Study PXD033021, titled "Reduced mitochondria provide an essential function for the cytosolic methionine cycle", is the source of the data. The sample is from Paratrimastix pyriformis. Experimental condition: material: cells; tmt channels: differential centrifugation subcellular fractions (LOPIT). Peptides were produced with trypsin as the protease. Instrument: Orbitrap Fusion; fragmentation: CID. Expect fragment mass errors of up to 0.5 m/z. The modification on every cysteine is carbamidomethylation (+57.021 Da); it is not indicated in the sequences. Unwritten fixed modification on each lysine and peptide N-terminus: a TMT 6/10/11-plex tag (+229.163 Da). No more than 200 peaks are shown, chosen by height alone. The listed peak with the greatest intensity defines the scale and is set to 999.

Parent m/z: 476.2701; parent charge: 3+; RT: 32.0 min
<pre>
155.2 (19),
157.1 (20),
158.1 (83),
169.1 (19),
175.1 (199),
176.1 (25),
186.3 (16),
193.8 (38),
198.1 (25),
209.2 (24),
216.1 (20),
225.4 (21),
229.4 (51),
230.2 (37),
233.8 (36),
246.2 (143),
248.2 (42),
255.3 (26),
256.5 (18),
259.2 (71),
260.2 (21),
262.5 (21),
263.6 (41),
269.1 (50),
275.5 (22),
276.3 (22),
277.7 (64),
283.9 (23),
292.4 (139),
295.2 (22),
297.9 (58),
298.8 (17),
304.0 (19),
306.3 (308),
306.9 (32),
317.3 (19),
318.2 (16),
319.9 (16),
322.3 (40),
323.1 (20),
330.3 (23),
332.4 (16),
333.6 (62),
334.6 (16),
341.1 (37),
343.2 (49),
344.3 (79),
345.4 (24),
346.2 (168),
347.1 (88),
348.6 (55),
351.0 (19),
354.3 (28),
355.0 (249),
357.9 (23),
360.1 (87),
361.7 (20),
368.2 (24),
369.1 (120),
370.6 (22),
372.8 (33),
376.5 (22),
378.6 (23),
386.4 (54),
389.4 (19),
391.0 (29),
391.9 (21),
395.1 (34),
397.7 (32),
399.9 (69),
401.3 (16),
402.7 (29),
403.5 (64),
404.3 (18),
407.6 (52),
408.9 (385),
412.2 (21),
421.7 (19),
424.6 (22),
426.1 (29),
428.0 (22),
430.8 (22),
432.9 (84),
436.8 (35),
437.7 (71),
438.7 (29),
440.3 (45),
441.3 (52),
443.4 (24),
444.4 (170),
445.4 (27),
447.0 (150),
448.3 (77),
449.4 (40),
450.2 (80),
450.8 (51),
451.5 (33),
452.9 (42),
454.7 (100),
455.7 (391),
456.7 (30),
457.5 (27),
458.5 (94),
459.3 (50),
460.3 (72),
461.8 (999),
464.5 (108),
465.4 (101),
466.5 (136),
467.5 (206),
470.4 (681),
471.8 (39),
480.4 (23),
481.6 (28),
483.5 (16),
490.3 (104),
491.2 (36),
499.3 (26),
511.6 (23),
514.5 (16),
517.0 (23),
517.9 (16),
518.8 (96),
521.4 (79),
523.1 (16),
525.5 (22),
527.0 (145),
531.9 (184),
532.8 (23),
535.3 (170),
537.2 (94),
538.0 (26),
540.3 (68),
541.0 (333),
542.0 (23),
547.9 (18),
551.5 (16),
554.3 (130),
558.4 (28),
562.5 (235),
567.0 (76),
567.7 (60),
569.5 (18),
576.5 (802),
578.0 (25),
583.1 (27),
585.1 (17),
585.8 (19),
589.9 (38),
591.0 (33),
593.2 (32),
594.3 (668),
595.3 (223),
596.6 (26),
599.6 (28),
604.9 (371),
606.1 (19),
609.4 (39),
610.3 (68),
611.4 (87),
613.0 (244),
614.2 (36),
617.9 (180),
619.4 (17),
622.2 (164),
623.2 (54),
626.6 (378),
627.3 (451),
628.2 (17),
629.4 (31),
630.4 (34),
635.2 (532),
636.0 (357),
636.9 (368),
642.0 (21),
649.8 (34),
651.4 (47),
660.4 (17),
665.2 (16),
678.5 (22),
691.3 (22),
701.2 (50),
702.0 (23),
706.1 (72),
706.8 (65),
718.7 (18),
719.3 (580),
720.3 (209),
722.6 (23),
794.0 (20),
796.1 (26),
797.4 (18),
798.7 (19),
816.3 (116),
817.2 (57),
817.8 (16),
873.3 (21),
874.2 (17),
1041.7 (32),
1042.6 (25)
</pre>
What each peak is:
| m/z | ion |
|---|---|
| 158.1 | y1-17 |
| 175.1 | y1 |
| 306.3 | b4^2 |
| 355.0 | b5^2 |
| 360.1 | y7^2 |
| 408.9 | y8^2 |
| 447.0 | b7^2 |
| 448.3 | y4 |
| 470.4 | precursor-18^3 |
| 490.3 | b8^2 |
| 531.9 | b9-18^2 |
| 535.3 | y5 |
| 541.0 | b9^2 |
| 554.3 | b3 |
| 576.5 | b10^2 |
| 594.3 | b4-17 |
| 595.3 | b4-17 M+1 |
| 611.4 | b4 |
| 617.9 | b11-18^2 |
| 622.2 | y6 |
| 623.2 | y6 M+1 |
| 627.3 | b11^2 |
| 719.3 | y7 |
| 720.3 | y7 M+1 |
| 816.3 | y8 |
| 817.2 | y8 M+1 |
Best match: RPAGPPSSTATR
P(correct): 99%
Alternative assignments: none
Mods: only the fixed ones | Chemical formula: C57[13C]4H104N19[15N]O19 | Monoisotopic mass: 1425.7891 Da | Error: -0.5 ppm | Bonds covered: 9 of 11 | Protein's organism: Paratrimastix pyriformis